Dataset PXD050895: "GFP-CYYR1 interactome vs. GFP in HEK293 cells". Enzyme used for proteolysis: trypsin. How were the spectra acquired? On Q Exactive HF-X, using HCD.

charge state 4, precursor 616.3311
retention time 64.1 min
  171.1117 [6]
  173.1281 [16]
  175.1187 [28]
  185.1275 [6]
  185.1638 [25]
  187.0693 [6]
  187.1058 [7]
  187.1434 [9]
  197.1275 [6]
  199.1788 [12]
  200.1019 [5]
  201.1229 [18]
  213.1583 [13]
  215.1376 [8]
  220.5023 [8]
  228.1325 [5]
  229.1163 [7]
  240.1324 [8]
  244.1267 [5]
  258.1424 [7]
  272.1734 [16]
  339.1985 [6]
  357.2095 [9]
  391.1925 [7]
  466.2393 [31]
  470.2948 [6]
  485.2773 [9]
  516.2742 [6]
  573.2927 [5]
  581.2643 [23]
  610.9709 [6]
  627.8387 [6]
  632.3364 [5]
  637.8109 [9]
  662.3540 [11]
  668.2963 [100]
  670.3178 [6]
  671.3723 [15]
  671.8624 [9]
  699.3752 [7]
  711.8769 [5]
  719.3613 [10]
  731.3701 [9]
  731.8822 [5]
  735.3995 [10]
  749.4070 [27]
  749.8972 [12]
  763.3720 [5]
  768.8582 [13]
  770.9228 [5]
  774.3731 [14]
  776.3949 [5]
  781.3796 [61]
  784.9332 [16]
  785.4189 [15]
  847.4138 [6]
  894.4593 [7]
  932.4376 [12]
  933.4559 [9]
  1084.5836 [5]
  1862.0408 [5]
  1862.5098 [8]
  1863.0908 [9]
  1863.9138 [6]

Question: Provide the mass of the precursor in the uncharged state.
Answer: 2461.295 Da, i.e. (m/z − 1.00728) × 4.

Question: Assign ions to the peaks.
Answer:
171.1117	int. GI
173.1281	int. IS-CO
175.1187	y1
185.1275	int. AI
185.1638	a2
187.0693	int. EG
187.1058	int. SV
201.1229	int. IS
213.1583	b2
228.1325	int. VGA
229.1163	int. EV
240.1324	int. KE-H2O
244.1267	int. SVG
258.1424	int. KE
339.1985	int. VKE-H2O
357.2095	int. VKE
391.1925	y6++
466.2393	y3
470.2948	b4
581.2643	y4
662.3540	b12-H2O++
668.2963	y5
749.4070	b14++
763.3720	y6-H2O
781.3796	y6
784.9332	b15++
894.4593	y7
1084.5836	b9

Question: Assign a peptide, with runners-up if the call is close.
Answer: LVKEKEEVEGISVGAILSDYQR - 99%